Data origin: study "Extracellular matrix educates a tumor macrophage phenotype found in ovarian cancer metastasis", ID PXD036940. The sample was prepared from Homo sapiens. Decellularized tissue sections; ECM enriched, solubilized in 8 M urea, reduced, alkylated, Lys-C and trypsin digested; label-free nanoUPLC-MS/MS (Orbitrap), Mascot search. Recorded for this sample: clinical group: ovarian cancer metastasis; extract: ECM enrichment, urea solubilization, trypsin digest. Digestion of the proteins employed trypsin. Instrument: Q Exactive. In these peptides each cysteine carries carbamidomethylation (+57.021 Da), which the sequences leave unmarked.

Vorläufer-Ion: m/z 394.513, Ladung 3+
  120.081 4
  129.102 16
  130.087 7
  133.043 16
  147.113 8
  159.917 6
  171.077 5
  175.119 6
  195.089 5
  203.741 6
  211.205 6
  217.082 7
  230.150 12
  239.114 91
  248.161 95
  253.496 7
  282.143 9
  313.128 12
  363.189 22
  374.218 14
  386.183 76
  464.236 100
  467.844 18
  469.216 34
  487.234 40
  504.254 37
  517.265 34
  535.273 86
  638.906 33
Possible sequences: {"THFTCATDTK": "firm"}
Elemental formula: C49H76N14O18S
Matched intensity: 80%
Specificity: one end was not made by the enzyme
Interpreted peaks: 464.236 y4+, 248.161 y2+, 239.114 b2+, 535.273 y5+, 386.183 b3+, 487.234 b4+, 517.265 y5-H2O+, 469.216 b4-H2O+, 363.189 y3+, 133.043 immonium C(cam), 129.102 y1-H2O+, 230.150 y2-H2O+, 147.113 y1+, 130.087 y1-NH3+, 217.082 int. TD, 120.081 immonium F